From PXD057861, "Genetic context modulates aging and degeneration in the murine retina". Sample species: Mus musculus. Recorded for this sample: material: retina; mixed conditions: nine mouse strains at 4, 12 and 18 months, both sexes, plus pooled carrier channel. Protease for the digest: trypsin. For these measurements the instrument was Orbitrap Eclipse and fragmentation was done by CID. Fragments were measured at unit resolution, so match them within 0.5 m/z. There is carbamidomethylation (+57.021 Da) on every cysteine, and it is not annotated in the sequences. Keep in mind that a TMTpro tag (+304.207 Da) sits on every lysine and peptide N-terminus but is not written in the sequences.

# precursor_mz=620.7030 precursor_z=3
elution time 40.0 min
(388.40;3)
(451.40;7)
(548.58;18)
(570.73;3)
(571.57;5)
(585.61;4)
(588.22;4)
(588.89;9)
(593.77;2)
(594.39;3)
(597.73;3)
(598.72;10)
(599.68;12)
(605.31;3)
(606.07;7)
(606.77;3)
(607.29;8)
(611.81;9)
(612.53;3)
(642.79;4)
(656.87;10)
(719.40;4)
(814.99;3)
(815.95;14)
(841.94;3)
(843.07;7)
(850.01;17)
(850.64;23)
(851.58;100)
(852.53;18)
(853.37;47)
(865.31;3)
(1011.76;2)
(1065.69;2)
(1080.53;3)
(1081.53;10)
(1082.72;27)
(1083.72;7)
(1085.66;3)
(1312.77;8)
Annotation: y1 (451.40), y2 (548.58), y5^2 (388.40), y9^2 (571.57), b4 (719.40), b8 (1085.66), b10^2 (607.29), b11 (1312.77), b11^2 (656.87), b10-18^2 or b10-17^2 (598.72)
Suggested sequence: SNGRPPTAGAVPK (probable)
Modifications: only the fixed ones | Precursor error: -0.1 ppm | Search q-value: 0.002 | Protein match: Mechanosensitive cation channel TMEM63B (Tmem63b, Q3TWI9) | Taxon: Mus musculus